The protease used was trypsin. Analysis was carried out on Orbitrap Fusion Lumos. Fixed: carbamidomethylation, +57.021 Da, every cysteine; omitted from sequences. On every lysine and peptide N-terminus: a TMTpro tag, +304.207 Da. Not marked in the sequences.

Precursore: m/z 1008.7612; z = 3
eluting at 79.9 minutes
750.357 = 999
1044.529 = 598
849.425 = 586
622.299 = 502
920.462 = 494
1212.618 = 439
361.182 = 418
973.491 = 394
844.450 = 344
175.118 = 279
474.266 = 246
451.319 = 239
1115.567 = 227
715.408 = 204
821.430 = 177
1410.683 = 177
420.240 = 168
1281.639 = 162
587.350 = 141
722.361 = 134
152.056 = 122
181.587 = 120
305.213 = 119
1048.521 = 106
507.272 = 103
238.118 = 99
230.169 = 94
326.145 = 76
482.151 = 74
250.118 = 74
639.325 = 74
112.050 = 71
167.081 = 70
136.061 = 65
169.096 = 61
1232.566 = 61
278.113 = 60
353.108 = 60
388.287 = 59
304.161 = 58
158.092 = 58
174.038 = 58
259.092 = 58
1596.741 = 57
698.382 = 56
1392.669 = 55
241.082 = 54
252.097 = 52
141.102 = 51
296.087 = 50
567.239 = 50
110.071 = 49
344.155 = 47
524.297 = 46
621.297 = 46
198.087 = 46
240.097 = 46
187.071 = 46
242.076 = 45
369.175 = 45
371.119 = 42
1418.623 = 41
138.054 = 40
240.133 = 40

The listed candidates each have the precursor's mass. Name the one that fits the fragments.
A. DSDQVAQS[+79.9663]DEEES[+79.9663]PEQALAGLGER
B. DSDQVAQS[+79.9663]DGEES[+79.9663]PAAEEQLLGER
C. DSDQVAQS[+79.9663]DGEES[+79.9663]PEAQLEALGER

B

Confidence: very strong, 99%
Explained peaks: 750.357 b4 | 1044.529 y9 | 849.425 b5 | 622.299 b3 | 920.462 b6 | 1212.618 y11 | 361.182 y3 | 973.491 y8 | 844.450 y7 | 175.118 y1 | 474.266 y4 | 1115.567 y10 | 715.408 y6 | 821.430 a5 | 1410.683 y13-H3PO4 | 420.240 b1 | 1281.639 y12-H3PO4 | 587.350 y5 | 722.361 a4 | 305.213 cleaved tag | 1048.521 b7 | 507.272 b2 | 169.096 PA internal | 1232.566 b9-H3PO4 | 304.161 y2 | 158.092 y1-NH3 | 259.092 EE internal | 1596.741 y15-H3PO4 | 698.382 y6-NH3 | 241.082 EE-H2O internal | 141.102 PA-CO internal | 344.155 y3-NH3 | 187.071 GE internal | 369.175 PAAE internal | 1418.623 b11-H3PO4 | 240.133 PAA internal